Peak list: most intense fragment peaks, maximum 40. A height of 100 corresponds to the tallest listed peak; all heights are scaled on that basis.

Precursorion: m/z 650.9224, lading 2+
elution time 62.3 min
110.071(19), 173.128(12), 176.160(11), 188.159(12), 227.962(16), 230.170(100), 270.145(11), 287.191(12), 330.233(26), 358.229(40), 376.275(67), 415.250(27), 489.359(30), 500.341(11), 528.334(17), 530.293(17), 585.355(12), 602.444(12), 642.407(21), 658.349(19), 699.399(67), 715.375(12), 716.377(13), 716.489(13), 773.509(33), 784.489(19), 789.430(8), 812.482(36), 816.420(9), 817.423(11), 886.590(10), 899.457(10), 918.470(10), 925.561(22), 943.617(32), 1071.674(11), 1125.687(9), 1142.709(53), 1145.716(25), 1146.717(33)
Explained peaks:
y1 +K(tmt)	376.275
y2 +I	489.359
y3 +I	602.444
y4 +N	716.489
y5 +G	773.509
y6 +L	886.590
y7 +G	943.617
b1 +(tmt)-Q	358.229
b2 +G	415.250
b3 +L	528.334
b4 +G	585.355
b5 +N	699.399
b6 +I	812.482
b7 +I	925.561
a1	330.233
a3	500.341
a6	784.489
p-NH3++	642.407
tag ion	230.170
Peptide: (tmt)-QGLGNIIK(tmt)
Match confidence: very high
PTMs: a TMT 6/10/11-plex tag on the N-terminus and a TMT 6/10/11-plex tag on K8
Formula: C53[13C]8H107N13[15N]2O15
Calculated monoisotopic mass: 1299.8280 Da
Intensity explained: 64%
Backbone bonds with an ion: 7 of 7
Source protein: ATP synthase subunit g (ATPsynG, Q9VKM3)
Residues: 47-54
Organism: Drosophila melanogaster
Observed mass: 1299.830 Da
Order taken from the database: none

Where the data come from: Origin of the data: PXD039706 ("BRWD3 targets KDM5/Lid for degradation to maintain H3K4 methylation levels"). The sample was taken from Drosophila melanogaster. Experimental condition: material: embryos; time: 18-24 h after egg laying; extract: anti-HA immunoprecipitation; mixed conditions: BRWD3-HA IP and Oregon-R control IP, 3 replicates each. Protease used: trypsin. For these measurements the instrument was Orbitrap Fusion and fragmentation was done by HCD.